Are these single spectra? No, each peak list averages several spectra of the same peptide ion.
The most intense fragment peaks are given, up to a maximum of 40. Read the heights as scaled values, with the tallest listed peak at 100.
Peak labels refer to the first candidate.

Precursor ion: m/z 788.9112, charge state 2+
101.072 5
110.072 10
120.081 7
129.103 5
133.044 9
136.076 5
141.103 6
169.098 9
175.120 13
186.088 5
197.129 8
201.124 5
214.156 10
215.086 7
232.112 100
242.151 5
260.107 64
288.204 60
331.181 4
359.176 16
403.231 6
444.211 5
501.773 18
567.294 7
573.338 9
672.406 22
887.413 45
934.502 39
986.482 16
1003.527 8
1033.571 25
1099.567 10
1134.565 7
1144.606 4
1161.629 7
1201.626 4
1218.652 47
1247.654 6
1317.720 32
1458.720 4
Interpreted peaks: 175.120 y1, 288.204 y2, 403.231 y3, 573.338 y5, 672.406 y6, 934.502 y8, 1033.571 y9, 1161.629 y10, 1218.652 y11, 1317.720 y12, 260.107 b2, 359.176 b3, 1144.606 y10-NH3, 1201.626 y11-NH3, 887.413 b8-H2O, 986.482 b9-H2O, 133.044 a1, 232.112 a2, 331.181 a3, 186.088 int GQ, 101.072 imm Q, 120.081 imm F
Peptide matches:
  C[+57.0215]VVGQVFDVAVDLR - firm
Monoisotopic mass: 1575.8079 Da; Share of listed intensity explained: 80%; Bonds covered: 10 of 13; Order not shown by the fragments: C1-V2, F7-D8, A10-V11

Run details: The sample under study is from Escherichia coli. The fragmentation method was HCD.